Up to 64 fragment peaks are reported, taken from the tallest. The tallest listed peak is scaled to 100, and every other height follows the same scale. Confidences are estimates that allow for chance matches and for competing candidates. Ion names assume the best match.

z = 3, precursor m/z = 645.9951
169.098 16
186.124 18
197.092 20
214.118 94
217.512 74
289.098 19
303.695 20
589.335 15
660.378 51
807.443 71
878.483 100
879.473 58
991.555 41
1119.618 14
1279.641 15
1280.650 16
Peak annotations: 186.124 (a2), 197.092 (b2-NH3), 214.118 (b2), 589.335 (y5), 660.378 (y6), 807.443 (y7), 878.483 (y8), 991.555 (y9), 1119.618 (y10), 1279.641 (y11), 1280.650 (y11+i)
First choice: VNVNTEC(cam)QIAFANATRK
Confidence: very strong, 99%
Competing matches: nothing close
Elemental formula: C81H134N26O27S
Precursor error: +0.1 ppm
Explained intensity: 71%
Backbone bonds with an ion: 8 of 16
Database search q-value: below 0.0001
Protein match: Fructose-bisphosphate aldolase (fba, Q9ZES7)
Protein's organism: Streptococcus mutans
Neutral mass: 1934.963 Da
Order taken from the database: V1-N2, V3-E6, N13-K17

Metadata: The sample is from Streptococcus mutans serotype C. Sample conditions: material: cytoplasmic membrane; medium: Terleckyj defined medium; genotype: srtA deletion. The digest was prepared with trypsin. Spectra from Q Exactive HF.